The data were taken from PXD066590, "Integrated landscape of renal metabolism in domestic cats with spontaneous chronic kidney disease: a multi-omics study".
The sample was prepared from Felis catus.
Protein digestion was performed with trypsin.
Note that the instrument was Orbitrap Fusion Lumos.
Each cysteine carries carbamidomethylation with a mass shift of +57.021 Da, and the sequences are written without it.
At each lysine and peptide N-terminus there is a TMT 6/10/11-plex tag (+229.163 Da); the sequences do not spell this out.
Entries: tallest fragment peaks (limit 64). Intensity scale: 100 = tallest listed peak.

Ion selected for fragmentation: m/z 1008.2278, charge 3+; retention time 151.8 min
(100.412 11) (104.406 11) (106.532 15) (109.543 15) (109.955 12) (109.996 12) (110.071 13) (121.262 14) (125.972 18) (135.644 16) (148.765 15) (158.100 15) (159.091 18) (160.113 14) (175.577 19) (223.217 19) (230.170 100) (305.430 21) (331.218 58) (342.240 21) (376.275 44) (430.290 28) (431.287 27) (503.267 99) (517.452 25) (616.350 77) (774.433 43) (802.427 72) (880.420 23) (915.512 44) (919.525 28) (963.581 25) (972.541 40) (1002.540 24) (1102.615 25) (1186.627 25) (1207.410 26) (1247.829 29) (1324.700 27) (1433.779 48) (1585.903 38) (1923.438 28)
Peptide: GTDLWLGVDALGLNIYEKDDK
Confidence in the match: very likely
Monoisotopic mass: 3021.6631 Da
Error: -0.5 ppm
Explained intensity: 48%
Source protein: FERM domain-containing protein (EZR, A0ABI7YAY9)
Explained peaks:
imm(W) 159.091
cleaved tag 230.170
y(1) 376.275
b(3) 503.267
b(4) 616.350
a(5) 774.433
b(5) 802.427
b(6) 915.512
y(4) 963.581
b(7) 972.541
y(16)-NH3^2 1102.615
b(9) 1186.627